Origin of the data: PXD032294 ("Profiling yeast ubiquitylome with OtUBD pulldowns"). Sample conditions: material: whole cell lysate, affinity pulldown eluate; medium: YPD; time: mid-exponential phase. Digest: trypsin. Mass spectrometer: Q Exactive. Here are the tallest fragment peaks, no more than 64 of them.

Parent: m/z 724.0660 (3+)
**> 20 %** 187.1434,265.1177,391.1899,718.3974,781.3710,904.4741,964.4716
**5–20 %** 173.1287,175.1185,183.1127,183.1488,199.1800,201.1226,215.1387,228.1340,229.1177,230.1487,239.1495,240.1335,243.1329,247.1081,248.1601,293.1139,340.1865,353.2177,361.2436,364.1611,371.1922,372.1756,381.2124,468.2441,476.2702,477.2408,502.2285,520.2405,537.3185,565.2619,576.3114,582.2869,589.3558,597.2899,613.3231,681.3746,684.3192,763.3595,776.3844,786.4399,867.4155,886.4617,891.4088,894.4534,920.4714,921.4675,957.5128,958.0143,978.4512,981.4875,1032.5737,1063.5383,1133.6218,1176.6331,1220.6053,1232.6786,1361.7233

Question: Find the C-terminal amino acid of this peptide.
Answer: K, lysine.

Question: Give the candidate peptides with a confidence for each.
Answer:
  QKLDNPIEVTKWEIDLTK (almost certain, 99%)

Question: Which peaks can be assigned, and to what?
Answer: 230.1487 is y2-H2O | 239.1495 is b2-H2O | 240.1335 is b2-NH3 | 248.1601 is y2 | 340.1865 is int PIE | 353.2177 is b3-NH3 | 361.2436 is y3 | 468.2441 is b4-NH3 | 476.2702 is y4 | 582.2869 is b5-NH3 | 589.3558 is y5 | 681.3746 is y11^2 | 718.3974 is y6 | 786.4399 is y13^2 | 886.4617 is y7-H2O | 904.4741 is y7 | 920.4714 is b8-H2O | 921.4675 is b8-NH3 | 957.5128 is y16^2 | 958.0143 is y16^2 13C | 1032.5737 is y8 | 1133.6218 is y9 | 1232.6786 is y10 | 1361.7233 is y11

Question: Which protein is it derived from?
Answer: Glycine--tRNA ligase 1, mitochondrial (GRS1, P38088), residues 437 to 454.

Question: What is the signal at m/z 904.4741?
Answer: Peak at m/z 904.4741, assigned y7: the last 7 residues (WEIDLTK), charge 1+.

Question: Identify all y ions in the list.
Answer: y2, y3, y4, y5, y6, y7, y8, y9, y10, y11, y13 and y16.